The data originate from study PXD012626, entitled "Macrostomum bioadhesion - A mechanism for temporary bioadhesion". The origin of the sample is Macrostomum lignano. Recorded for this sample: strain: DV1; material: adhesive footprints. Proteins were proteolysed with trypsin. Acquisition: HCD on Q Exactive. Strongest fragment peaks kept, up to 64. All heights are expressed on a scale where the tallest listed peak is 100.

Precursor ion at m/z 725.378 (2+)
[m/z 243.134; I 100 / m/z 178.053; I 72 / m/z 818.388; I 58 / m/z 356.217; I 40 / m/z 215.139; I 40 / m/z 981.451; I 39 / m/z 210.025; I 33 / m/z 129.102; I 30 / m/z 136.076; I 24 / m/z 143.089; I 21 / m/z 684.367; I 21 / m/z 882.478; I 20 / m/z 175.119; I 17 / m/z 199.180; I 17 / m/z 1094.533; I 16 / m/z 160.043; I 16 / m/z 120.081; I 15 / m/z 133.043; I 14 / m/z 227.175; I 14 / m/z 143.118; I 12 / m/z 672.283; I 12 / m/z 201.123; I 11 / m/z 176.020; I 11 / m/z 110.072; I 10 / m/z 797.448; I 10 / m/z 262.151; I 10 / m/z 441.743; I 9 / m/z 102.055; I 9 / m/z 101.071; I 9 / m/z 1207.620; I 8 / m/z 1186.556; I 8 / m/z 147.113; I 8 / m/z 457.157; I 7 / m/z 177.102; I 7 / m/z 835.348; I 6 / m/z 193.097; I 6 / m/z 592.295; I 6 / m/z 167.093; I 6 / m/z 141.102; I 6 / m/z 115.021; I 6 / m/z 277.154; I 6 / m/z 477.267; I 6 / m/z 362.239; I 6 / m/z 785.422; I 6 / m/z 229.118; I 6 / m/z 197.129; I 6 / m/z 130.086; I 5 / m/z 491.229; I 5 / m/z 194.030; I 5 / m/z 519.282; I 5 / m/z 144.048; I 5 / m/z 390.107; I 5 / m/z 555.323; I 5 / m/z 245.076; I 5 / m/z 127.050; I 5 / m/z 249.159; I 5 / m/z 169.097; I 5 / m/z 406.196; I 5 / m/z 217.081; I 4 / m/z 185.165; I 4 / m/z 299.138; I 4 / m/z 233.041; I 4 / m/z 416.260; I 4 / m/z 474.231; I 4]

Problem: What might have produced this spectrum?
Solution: LEIIYPEDDSKK
Confidence in the match: very high, 99%

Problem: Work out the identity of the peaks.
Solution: 243.134 (b2); 818.388 (y7); 356.217 (b3); 215.139 (a2); 981.451 (y8); 129.102 (y1-H2O); 136.076 (Y immonium); 1094.533 (y9); 672.283 (int(PEDDSK)); 102.055 (E immonium); 1207.620 (y10); 147.113 (y1); 457.157 (int(PEDD)); 592.295 (y5); 477.267 (y4); 362.239 (y3); 130.086 (y1-NH3); 491.229 (y8++); 519.282 (int(EIIY))

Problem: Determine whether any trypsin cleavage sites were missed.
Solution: The sequence shows 1: after K11.